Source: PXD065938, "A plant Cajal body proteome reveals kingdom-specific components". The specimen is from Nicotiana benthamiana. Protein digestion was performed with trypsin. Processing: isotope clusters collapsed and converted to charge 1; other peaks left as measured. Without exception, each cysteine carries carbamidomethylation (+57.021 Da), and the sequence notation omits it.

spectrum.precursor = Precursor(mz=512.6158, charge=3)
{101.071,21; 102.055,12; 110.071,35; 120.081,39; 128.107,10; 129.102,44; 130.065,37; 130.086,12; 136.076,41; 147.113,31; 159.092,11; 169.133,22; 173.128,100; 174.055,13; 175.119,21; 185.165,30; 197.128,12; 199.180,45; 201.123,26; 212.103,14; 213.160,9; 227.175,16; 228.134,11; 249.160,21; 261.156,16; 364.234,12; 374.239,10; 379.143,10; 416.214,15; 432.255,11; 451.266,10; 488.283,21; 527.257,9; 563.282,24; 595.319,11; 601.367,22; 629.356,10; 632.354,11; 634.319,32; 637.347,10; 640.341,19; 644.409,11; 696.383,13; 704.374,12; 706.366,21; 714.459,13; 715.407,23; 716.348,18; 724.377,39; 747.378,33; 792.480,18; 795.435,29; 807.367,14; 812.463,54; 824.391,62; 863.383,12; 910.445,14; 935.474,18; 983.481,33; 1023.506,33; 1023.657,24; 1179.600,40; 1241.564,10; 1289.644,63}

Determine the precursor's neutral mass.
By the relation M = (m/z − 1.00728) × 3, M is 1534.826 Da.

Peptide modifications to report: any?
Negative.

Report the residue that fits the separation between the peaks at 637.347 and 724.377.
Taking the difference yields 87.030, in agreement with serine (S), residue mass 87.032.

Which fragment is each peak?
* 147.11 = y1
* 261.16 = y2
* 374.24 = y3
* 488.28 = y4
* 601.37 = y5
* 715.41 = y6
* 812.46 = y7
* 227.18 = b2
* 364.23 = b3
* 451.27 = b4
* 637.35 = b5
* 724.38 = b6
* 935.47 = b8
* 129.10 = y1-H2O
* 130.09 = y1-NH3
* 795.44 = y7-NH3
* 706.37 = b6-H2O
* 199.18 = a2
* 696.38 = a6
* 110.07 = imm. H
* 159.09 = imm. W

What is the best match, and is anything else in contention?
LLHSWSPNLNLNK
ID confidence: 99%

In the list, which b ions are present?
b2, b3, b4, b5, b6 and b8.

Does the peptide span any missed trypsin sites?
No.